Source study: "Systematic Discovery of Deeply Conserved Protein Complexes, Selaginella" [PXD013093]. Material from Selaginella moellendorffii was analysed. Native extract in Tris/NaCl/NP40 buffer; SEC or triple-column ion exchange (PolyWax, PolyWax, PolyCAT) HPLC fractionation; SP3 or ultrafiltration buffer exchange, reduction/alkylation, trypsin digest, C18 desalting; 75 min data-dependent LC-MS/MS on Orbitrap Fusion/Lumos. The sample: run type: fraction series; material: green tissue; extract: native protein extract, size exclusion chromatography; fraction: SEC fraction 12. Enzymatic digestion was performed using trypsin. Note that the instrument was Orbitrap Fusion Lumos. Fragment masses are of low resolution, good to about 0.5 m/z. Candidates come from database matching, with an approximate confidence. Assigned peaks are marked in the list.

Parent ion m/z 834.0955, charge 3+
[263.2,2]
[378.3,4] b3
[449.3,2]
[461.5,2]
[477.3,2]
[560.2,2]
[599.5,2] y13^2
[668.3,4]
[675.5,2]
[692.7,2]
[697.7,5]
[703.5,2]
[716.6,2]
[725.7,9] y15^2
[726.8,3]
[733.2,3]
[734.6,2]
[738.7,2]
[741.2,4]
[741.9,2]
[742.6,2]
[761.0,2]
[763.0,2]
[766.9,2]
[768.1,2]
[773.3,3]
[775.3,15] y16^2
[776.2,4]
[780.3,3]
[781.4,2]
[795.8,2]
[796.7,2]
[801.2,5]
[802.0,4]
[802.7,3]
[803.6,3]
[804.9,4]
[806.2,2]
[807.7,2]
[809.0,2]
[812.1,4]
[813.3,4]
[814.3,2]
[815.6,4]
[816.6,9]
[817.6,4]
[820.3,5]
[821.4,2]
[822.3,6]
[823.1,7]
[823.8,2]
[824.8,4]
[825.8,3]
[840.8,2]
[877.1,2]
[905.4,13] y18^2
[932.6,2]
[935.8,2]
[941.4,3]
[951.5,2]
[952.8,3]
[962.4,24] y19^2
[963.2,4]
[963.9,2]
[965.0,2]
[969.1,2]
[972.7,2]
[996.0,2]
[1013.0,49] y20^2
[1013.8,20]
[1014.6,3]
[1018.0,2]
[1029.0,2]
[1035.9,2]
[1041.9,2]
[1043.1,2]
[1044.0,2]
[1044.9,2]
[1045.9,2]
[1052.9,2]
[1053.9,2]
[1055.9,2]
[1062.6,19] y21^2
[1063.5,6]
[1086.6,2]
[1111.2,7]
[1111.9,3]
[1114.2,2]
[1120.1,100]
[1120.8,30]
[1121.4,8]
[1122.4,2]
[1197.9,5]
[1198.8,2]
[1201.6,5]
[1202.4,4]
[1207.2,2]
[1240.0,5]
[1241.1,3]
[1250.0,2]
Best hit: VYDVTNFLVDHPGGEDALLAVAGK - 99%
Monoisotopic mass: 2499.2646 Da
Mass error: +0.0 ppm
Matched intensity: 25%
Bond coverage: 7 of 23
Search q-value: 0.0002
Stretches of unproven order: V1-D3, F7-L8, D10-H11, P12-K24